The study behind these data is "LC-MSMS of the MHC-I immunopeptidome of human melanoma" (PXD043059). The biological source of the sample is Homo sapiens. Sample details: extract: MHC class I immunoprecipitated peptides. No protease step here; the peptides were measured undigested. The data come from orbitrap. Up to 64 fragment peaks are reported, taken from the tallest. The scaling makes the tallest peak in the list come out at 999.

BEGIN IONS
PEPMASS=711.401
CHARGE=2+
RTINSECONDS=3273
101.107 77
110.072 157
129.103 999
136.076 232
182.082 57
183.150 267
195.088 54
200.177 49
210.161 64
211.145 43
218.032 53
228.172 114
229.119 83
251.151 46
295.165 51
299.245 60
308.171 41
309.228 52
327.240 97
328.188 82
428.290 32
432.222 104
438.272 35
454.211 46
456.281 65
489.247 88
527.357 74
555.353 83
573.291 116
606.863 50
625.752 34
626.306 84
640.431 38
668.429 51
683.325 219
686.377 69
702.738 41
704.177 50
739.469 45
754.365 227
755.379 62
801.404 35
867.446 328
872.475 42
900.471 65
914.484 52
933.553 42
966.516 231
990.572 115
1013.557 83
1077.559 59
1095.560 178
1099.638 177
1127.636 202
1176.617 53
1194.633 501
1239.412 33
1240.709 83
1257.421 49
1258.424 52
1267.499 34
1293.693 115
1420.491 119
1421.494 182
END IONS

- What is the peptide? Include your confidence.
  KVVEVLAGHGHLY
Certainty: 0.99

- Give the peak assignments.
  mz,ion
182.08,y1
295.17,y2
432.22,y3
489.25,y4
626.31,y5
683.33,y6
754.37,y7
867.45,y8
966.52,y9
1095.56,y10
1194.63,y11
1293.69,y12
228.17,b2
327.24,b3
456.28,b4
555.35,b5
668.43,b6
739.47,b7
933.55,b9
990.57,b10
1127.64,b11
1240.71,b12
1077.56,y10-H2O
1176.62,y11-H2O
210.16,b2-H2O
211.15,b2-NH3
309.23,b3-H2O
438.27,b4-H2O
101.11,a1
200.18,a2
299.25,a3
428.29,a4
527.36,a5
1099.64,a11
195.09,int(GH)
229.12,int(VE)
251.15,int(HL)
308.17,int(GHL)
328.19,int(VVE)
110.07,imm(H)
136.08,imm(Y)

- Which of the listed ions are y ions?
  y1, y2, y3, y4, y5, y6, y7, y8, y9, y10, y11 and y12.

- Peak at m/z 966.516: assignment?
  m/z 966.516 corresponds to y9, i.e. the last 9 residues (VLAGHGHLY), charge 1+.

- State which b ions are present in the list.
  b2, b3, b4, b5, b6, b7, b9, b10, b11 and b12.

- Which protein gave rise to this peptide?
  Fatty acid synthase (FASN, P49327), residues 1241 to 1253.